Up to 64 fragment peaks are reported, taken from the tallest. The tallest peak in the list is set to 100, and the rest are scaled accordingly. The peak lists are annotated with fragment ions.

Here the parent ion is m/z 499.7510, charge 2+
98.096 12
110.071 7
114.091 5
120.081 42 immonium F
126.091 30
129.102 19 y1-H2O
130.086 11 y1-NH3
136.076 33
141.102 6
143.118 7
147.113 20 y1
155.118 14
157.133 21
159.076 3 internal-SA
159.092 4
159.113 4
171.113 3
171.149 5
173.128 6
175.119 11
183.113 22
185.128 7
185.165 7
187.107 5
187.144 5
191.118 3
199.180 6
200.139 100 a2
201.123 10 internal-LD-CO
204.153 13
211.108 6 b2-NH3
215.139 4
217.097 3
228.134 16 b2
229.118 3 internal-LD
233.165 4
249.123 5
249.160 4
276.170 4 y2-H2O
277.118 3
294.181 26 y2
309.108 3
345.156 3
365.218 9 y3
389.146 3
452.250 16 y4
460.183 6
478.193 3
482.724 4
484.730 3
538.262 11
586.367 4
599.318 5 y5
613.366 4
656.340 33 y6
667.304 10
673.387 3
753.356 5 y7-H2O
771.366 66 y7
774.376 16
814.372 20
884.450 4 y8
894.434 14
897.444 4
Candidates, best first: {"NLDGFSAFK": "very high"}
PTMs: none
Formula: C46H67N11O14
Monoisotopic mass: 997.4869 Da
Mass error: +0.6 ppm
Intensity explained: 51%
Observed mass: 997.487 Da

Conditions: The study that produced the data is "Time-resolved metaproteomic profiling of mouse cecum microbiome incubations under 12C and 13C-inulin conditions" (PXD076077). Digestion: trypsin. Instrument = Orbitrap Fusion; fragmentation = HCD.